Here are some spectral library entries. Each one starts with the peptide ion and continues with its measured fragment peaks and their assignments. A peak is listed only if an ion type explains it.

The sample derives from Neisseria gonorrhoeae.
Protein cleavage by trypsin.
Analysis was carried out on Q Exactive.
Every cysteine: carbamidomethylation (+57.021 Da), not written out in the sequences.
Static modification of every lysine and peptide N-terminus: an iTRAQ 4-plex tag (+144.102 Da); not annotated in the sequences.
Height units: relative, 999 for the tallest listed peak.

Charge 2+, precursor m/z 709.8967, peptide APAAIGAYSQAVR
136.076 = 29 Imm-Y
141.102 = 33 int. PA-28
145.109 = 121 cleaved tag
158.092 = 15 y1-17
169.097 = 72 int. PA
171.113 = 11 int. IG
175.119 = 67 y1
188.152 = 156 a1
216.100 = 13 int. SQ
216.147 = 129 b1
240.134 = 120 int. PAA
242.150 = 11 int. AIG
257.161 = 15 y2-17
287.136 = 16 int. SQA
292.130 = 12 int. GAY
313.189 = 12 int. AAIG
328.197 = 11 y3-17
345.223 = 11 y3
353.218 = 19 int. PAAI
356.241 = 19 a3
379.164 = 15 int. YSQ
384.237 = 98 b3
410.239 = 11 int. PAAIG
427.278 = 13 a4
455.274 = 122 b4
473.284 = 11 y4
481.278 = 26 int. PAAIGA
560.318 = 30 y5
568.361 = 22 b5
625.379 = 21 b6
696.420 = 29 b7
723.379 = 49 y6
794.416 = 56 y7
834.413 = 19 y8-17
851.437 = 348 y8
964.522 = 231 y9
1035.558 = 194 y10
1106.598 = 143 y11
1185.634 = 35 y12-18
1203.650 = 999 y12
1418.793 = 78 precursor
Certainty: 99%

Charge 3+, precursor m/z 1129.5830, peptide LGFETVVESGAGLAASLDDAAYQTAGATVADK
136.076 = 75 Imm-Y
145.111 = 74 cleaved tag
201.124 = 30 int. TV
291.215 = 659 y1
344.144 = 29 int. LDD
406.244 = 197 y2
434.290 = 64 a3
462.285 = 109 b3
477.280 = 410 y3
576.351 = 201 y4
591.328 = 260 b4
674.366 = 238 b5-18
677.395 = 285 y5
692.376 = 367 b5
763.446 = 73 a6
773.435 = 182 b6-18
791.443 = 838 b6
805.455 = 548 y7
876.489 = 309 y8
890.513 = 791 b7
977.541 = 392 y9
1019.554 = 391 b8
1088.569 = 120 b9-18
1105.596 = 118 y10
1106.594 = 290 b9
1145.596 = 246 b10-18
1163.611 = 74 b10
1234.643 = 234 b11
1268.661 = 278 y11
1291.668 = 999 b12
1339.703 = 94 y12
1404.754 = 426 b13
1475.798 = 367 b14
1546.825 = 31 b15
Certainty: 99%

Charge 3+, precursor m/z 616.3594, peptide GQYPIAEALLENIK
136.076 = 277 Imm-Y
145.109 = 266 cleaved tag
291.215 = 999 y1
330.190 = 127 b2
404.299 = 544 y2
465.259 = 161 a3
493.253 = 611 b3
501.313 = 80 y3-17
518.340 = 137 y3
590.303 = 214 b4
629.367 = 186 y4-18
647.390 = 157 y4
703.389 = 405 b5
760.476 = 134 y5
774.429 = 313 b6
903.475 = 210 b7
974.504 = 186 b8
Certainty: 90%

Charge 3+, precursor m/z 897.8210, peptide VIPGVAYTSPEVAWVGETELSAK
136.076 = 154 Imm-Y
145.109 = 168 cleaved tag
159.092 = 367 Imm-W
199.108 = 88 int. PE-28
216.183 = 57 a1
227.103 = 293 int. PE
244.177 = 144 b1
254.150 = 59 int. PGV
291.215 = 478 y1
314.133 = 89 int. SPE
325.187 = 81 int. PGVA
326.170 = 175 int. PEV
357.262 = 445 b2
362.252 = 278 y2
397.209 = 63 int. PEVA
449.285 = 397 y3
488.247 = 154 int. PGVAY
511.337 = 123 b4
562.369 = 260 y4
582.411 = 51 a5
589.301 = 56 int. PGVAYT
610.404 = 368 b5
681.442 = 556 b6
691.410 = 155 y5
792.459 = 251 y6
844.504 = 261 b7
921.501 = 118 y7
927.547 = 222 b8-18
960.514 = 110 y8-18
978.523 = 999 y8
1014.575 = 409 b9-18
1032.585 = 278 b9
1077.592 = 425 y9
1263.672 = 172 y10
1428.790 = 244 b13
Certainty: 99%